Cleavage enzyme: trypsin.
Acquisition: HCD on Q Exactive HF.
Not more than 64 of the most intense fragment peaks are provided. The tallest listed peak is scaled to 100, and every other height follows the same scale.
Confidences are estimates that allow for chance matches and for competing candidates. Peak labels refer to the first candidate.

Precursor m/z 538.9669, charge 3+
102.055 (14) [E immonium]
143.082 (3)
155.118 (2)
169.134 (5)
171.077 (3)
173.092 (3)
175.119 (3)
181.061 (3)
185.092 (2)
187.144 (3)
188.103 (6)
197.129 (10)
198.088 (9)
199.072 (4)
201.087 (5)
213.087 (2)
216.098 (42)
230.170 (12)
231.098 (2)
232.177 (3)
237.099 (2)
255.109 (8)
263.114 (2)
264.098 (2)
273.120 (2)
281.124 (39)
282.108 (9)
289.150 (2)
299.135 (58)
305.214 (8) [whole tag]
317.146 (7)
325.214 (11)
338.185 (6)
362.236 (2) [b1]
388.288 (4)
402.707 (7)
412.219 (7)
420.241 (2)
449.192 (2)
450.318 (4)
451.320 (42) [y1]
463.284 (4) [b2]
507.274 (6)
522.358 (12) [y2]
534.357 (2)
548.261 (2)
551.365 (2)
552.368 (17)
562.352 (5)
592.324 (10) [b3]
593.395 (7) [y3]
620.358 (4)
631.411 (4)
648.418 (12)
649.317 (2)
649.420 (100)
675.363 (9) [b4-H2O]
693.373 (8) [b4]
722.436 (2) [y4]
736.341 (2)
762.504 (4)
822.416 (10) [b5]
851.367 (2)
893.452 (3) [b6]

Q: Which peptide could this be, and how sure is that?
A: [+304.2071]-GTETEAEAAK[+304.2071], probability 99%
Probable co-eluting peptide: [+304.2071]-DSIM[+15.9949]DSTVNC[+57.0215]R (3+, m/z 539.92): y1 175.119 | y3 449.192 | b2 507.274 | y4 548.261 | b3 620.358 | y6 736.341 | y7 851.367